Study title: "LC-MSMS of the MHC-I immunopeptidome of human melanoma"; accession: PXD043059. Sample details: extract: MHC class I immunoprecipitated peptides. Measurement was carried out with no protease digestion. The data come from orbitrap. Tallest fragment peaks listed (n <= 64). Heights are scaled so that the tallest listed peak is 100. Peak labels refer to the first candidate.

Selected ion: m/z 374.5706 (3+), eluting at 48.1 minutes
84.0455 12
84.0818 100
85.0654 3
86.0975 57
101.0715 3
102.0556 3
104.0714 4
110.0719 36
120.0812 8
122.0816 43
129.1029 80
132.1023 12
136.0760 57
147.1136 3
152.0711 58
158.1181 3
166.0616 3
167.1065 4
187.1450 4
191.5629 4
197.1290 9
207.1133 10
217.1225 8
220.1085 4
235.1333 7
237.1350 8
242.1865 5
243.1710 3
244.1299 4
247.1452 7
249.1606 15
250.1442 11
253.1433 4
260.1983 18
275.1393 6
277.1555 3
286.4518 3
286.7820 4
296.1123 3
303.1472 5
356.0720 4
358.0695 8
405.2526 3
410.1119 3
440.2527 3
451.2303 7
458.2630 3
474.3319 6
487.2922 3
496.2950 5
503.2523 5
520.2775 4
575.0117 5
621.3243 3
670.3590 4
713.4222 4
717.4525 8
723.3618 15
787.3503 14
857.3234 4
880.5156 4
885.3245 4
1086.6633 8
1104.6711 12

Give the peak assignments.
y1 132.1023, y2 260.1983, y3²⁺ 187.1450, y6 717.4525, b3 405.2526, b5 621.3243, y2-H2O 242.1865, y2-NH3 243.1710, b2-NH3 275.1393, b8-NH3²⁺ 487.2922, internal LSEK 458.2630, Imm-E-H2O 84.0455, Imm-K-NH3 84.0818, Imm-L/I 86.0975, Imm-E 102.0556, Imm-Y 136.0760

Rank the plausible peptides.
KYLSEKLKL [99%]

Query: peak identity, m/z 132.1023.
m/z 132.1023 is y1: the last residue (L), charge 1+.